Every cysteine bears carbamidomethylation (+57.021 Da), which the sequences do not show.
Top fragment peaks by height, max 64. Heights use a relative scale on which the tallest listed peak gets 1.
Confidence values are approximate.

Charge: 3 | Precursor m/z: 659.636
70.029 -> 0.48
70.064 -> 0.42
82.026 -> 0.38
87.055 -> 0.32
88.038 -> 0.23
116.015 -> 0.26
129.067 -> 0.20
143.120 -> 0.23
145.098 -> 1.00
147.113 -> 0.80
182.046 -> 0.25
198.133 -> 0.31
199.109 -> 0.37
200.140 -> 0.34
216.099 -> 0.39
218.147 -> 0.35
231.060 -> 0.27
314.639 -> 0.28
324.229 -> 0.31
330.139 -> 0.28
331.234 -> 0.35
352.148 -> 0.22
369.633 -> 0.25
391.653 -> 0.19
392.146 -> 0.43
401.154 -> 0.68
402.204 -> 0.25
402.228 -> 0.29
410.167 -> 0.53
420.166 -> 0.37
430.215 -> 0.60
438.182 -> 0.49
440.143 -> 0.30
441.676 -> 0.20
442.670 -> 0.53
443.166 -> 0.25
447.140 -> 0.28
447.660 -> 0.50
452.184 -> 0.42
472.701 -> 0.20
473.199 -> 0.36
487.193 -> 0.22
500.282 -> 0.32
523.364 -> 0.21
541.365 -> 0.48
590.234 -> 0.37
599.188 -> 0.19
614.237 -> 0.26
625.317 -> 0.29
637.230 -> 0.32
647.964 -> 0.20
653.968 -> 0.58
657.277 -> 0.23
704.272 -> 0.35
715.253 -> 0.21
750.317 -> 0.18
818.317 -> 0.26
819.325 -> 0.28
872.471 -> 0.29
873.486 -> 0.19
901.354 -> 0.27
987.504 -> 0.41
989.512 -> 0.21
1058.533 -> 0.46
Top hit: REGSCNNTADDSQ[Deamidated]PILAK
ID confidence: high, 95%
Modified residues: deamidation on Q13; Molecular formula: C78H129N25O33S; Calculated mass: 1975.8905 Da; Matched intensity: 35%; Bonds covered: 10 of 17; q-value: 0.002; Residues whose order the peaks leave open: R1-C5, D11-Q13, P14-I15
Annotated peaks:
70.029 -> 0.48 <?>
70.064 -> 0.42 <immonium P>
82.026 -> 0.38 <?>
87.055 -> 0.32 <immonium N>
88.038 -> 0.23 <immonium D>
116.015 -> 0.26 <?>
129.067 -> 0.20 <?>
143.120 -> 0.23 <?>
145.098 -> 1.00 <?>
147.113 -> 0.80 <y1>
182.046 -> 0.25 <?>
198.133 -> 0.31 <?>
199.109 -> 0.37 <?>
200.140 -> 0.34 <y2-H2O>
216.099 -> 0.39 <?>
218.147 -> 0.35 <y2>
231.060 -> 0.27 <?>
314.639 -> 0.28 <?>
324.229 -> 0.31 <int. PIL>
330.139 -> 0.28 <int. NNT>
331.234 -> 0.35 <y3>
352.148 -> 0.22 <?>
369.633 -> 0.25 <?>
391.653 -> 0.19 <?>
392.146 -> 0.43 <?>
401.154 -> 0.68 <b7-NH3++>
402.204 -> 0.25 <?>
402.228 -> 0.29 <?>
410.167 -> 0.53 <?>
420.166 -> 0.37 <?>
430.215 -> 0.60 <?>
438.182 -> 0.49 <?>
440.143 -> 0.30 <?>
441.676 -> 0.20 <?>
442.670 -> 0.53 <?>
443.166 -> 0.25 <?>
447.140 -> 0.28 <?>
447.660 -> 0.50 <?>
452.184 -> 0.42 <?>
472.701 -> 0.20 <?>
473.199 -> 0.36 <?>
487.193 -> 0.22 <b9-NH3++>
500.282 -> 0.32 <?>
523.364 -> 0.21 <?>
541.365 -> 0.48 <y5>
590.234 -> 0.37 <b5>
599.188 -> 0.19 <?>
614.237 -> 0.26 <?>
625.317 -> 0.29 <?>
637.230 -> 0.32 <?>
647.964 -> 0.20 <?>
653.968 -> 0.58 <parent-NH3+++>
657.277 -> 0.23 <?>
704.272 -> 0.35 <b6>
715.253 -> 0.21 <?>
750.317 -> 0.18 <?>
818.317 -> 0.26 <b7>
819.325 -> 0.28 <?>
872.471 -> 0.29 <y8>
873.486 -> 0.19 <?>
901.354 -> 0.27 <b8-H2O>
987.504 -> 0.41 <y9>
989.512 -> 0.21 <?>
1058.533 -> 0.46 <y10>

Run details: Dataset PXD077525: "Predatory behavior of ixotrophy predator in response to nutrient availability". Biological source: Saprospira sp. CCB-QB6. Experimental condition: strain: CCB-QB6; material: culture supernatant (secreted proteins); medium: low-nutrient; time: 9 h. Protease used: trypsin. The spectra come from 6550 iFunnel Q-TOF LC/MS, and fragmentation was by CID.